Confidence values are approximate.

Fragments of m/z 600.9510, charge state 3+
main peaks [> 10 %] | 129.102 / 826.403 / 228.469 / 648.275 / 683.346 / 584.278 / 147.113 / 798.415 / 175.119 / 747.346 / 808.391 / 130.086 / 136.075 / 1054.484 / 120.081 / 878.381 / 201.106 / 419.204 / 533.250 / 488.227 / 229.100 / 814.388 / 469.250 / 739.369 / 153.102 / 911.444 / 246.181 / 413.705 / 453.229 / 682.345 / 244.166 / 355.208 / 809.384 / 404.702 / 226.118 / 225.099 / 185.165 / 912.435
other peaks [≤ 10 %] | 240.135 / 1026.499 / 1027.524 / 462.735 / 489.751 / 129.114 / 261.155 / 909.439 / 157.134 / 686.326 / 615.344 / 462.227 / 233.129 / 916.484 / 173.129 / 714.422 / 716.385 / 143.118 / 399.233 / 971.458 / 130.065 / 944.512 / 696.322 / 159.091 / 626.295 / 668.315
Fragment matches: 129.114 [imm R]; 175.119 [y(1)]; 240.135 [b(4)-NH3(2+)]; 355.208 [y(3)-CH4SO]; 399.233 [b(3)]; 404.702 [b(8)-H2O(2+)]; 413.705 [b(8)(2+)]; 419.204 [y(3)]; 453.229 [b(9)-H2O(2+)]; 462.227 [b(9)(2+)]; 469.250 [y(4)-CH4SO]; 488.227 [y(8)(2+)]; 533.250 [y(4)]; 584.278 [y(5)-CH4SO]; 626.295 [b(12)-NH3(2+)]; 648.275 [y(5)]; 682.345 [b(6)]; 683.346 [y(6)-CH4SO]; 739.369 [b(7)]; 747.346 [y(6)]; 808.391 [b(8)-H2O]; 809.384 [b(8)-NH3]; 814.388 [y(7)-CH4SO]; 826.403 [b(8)]; 878.381 [y(7)]; 1026.499 [a(10)]; 1054.484 [b(10)]
What it could be: {"IERPGEGSPMVDNPM(ox)R": "secure"}
PTMs: oxidation on M15
Chemical formula: C73H121N23O26S2
Matched intensity: 49%
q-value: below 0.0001

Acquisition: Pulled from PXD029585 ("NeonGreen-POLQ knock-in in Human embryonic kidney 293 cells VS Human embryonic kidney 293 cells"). The sample originates from Homo sapiens. Conditions of this sample: strain: HEK-293T; material: nuclear extract; extract: mNeonGreen-Trap immunoprecipitation. The proteins underwent trypsin digestion. The spectra come from Orbitrap Exploris 480, and fragmentation was by HCD.